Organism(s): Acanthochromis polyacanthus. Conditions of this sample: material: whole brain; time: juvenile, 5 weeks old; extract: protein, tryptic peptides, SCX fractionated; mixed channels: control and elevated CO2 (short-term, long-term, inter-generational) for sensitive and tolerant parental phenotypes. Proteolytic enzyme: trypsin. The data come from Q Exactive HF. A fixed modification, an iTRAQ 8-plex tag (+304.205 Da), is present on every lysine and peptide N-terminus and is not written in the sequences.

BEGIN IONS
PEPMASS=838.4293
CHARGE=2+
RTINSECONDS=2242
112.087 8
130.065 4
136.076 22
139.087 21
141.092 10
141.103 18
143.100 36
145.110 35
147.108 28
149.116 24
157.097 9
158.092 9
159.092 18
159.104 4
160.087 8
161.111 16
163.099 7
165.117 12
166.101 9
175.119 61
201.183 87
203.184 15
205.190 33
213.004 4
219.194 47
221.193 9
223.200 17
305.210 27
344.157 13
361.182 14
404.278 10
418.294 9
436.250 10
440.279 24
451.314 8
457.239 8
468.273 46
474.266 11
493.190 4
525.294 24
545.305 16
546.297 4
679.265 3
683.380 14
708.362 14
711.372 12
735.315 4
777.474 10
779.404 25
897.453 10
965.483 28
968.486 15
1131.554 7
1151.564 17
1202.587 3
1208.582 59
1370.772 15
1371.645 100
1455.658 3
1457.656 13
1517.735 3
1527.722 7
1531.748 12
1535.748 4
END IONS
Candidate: YGWWAYALGER
How sure: 99%
Precursor error: -1.2 ppm
Matched intensity: 43%
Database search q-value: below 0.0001
Protein match: NADH dehydrogenase [ubiquinone] 1 alpha subcomplex subunit 10, mitochondrial (A0A3Q1EU96)
Order not shown by the fragments: G9-E10
What each peak is:
- 112.087: immonium R-NH3
- 136.076: immonium Y
- 158.092: y1-NH3
- 159.092: immonium W
- 175.119: y1
- 305.210: cleaved tag
- 344.157: y3-NH3
- 361.182: y3
- 440.279: a1
- 457.239: y4-NH3
- 468.273: b1
- 474.266: y4
- 525.294: b2
- 545.305: y5
- 683.380: a3
- 708.362: y6
- 711.372: b3
- 779.404: y7
- 897.453: b4
- 965.483: y8
- 968.486: b5
- 1131.554: b6
- 1151.564: y9
- 1202.587: b7
- 1208.582: y10